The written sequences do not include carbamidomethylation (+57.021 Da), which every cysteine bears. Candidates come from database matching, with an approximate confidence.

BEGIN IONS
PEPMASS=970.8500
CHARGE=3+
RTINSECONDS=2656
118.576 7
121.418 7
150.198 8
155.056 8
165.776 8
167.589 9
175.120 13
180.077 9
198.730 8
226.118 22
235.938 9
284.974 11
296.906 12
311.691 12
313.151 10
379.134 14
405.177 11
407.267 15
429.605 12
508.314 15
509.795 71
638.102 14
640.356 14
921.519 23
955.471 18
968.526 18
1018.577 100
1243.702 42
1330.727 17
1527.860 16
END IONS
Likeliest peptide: (ac)-HSNSPPLVTPPQSPVSPQPPAITQVHR
Assignment confidence: 90%
Formula: C129H204N38O39 | Monoisotopic mass: 2909.5148 Da | Mass error: +4.6 ppm | Share of listed intensity explained: 67% | Backbone bonds with an ion: 8 of 26 | From protein: Smoothelin-like protein 2 (SMTNL2, Q2TAL5) | Taxon: Homo sapiens | Observed mass: 2909.528 Da | Order not shown by the fragments: S2-T9, P10-V15, P17-Q18, P20-I22, T23-H26
Peak identities:
- y1, 175.120
- y5, 640.356
- y8, 921.519
- y9, 1018.577
- y9^2, 509.795
- y11, 1243.702
- y12, 1330.727
- y18^2, 968.526
- b1, 180.077
- internal PQ, 226.118
- internal PQS, 313.151
- internal PPLV, 407.267
- internal PPLVT, 508.314

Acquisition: Sample species: Homo sapiens. Digestion was done with trypsin. For these spectra the fragmentation method was HCD.